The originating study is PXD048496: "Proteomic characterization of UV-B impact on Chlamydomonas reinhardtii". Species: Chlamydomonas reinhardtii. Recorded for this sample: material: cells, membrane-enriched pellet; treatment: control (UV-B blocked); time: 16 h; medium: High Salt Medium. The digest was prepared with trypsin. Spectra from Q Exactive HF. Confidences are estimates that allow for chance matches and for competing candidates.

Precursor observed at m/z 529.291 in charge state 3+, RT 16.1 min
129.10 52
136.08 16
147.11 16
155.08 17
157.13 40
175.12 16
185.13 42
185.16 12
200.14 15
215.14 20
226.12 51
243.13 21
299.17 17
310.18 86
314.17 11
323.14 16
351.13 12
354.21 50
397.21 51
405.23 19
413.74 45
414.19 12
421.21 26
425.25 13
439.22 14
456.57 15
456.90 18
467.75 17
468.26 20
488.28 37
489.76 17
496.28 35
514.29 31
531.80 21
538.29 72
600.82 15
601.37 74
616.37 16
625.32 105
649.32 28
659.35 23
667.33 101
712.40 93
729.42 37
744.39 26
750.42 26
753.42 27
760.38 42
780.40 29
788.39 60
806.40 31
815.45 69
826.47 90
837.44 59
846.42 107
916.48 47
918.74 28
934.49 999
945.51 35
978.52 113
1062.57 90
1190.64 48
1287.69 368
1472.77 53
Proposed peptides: {"LANPGAKPGIEVEYK": 0.99}
Mods: none
Chemical formula: C72H116N18O22
Matched intensity: 65%
Bond coverage: 12 of 14
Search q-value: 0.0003
Neutral mass: 1584.851 Da
Interpreted peaks:
147.11: y1
310.18: y2
439.22: y3
538.29: y4
667.33: y5
837.44: y7
934.49: y8
467.75: y8²⁺
531.80: y9²⁺
1190.64: y11
1287.69: y12
1472.77: y14
185.13: b2
299.17: b3
129.10: y1-H2O
421.21: y3-H2O
649.32: y5-H2O
916.48: y8-H2O
157.13: a2
155.08: internal PG
200.14: internal AK
215.14: internal IE-CO
226.12: internal PGA
243.13: internal IE
354.21: internal PGAK
397.21: internal PGIE
496.28: internal PGIEV
625.32: internal PGIEVE
136.08: immonium Y